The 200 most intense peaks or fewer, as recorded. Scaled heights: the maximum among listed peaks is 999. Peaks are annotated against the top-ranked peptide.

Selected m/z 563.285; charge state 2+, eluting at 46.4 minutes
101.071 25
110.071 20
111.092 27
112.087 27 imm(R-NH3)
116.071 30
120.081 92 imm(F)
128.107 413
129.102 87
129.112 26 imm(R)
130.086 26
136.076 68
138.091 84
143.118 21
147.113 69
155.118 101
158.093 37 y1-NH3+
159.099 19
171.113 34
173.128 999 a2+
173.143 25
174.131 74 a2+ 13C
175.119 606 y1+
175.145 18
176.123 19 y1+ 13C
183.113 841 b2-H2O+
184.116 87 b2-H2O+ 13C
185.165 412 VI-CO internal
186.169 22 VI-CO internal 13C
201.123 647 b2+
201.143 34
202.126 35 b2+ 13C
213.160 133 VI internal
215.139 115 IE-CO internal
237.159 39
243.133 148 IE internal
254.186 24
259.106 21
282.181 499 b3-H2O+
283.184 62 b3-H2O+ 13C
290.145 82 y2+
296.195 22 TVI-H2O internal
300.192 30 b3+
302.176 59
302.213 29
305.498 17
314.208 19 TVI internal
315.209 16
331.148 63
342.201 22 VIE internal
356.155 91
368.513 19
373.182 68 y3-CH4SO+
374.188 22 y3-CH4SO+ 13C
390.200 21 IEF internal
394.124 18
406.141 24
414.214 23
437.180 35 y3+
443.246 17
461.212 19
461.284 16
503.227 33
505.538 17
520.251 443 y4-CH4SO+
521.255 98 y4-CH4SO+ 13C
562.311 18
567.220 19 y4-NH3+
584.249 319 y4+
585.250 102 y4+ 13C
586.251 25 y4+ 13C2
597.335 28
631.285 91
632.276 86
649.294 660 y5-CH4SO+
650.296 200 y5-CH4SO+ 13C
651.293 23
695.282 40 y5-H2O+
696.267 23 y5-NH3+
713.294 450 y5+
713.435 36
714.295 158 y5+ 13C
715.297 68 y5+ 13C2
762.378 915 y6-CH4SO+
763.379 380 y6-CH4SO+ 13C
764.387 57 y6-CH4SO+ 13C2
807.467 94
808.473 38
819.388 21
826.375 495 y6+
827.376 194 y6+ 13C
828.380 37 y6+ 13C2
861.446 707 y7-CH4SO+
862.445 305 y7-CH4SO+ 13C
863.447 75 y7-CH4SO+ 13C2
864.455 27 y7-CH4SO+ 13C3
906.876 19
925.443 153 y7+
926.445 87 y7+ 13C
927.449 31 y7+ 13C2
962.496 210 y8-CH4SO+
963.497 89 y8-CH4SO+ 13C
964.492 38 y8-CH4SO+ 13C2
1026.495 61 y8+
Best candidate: VTVIEFM(ox)DR
P(correct): 0.99
Mods: oxidation on M7 | Intensity explained: 85% | Bond coverage: 8 of 8 | Protein: Dihydrolipoyl dehydrogenase (DLDH, B7FVM3) | Protein positions: 233-241 | Residues whose order the peaks leave open: none

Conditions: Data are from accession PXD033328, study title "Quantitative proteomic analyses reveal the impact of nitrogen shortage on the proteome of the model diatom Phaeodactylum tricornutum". Organism(s): Phaeodactylum tricornutum. Proteolytic enzyme: trypsin. Acquisition details: instrument Q Exactive HF, fragmentation HCD.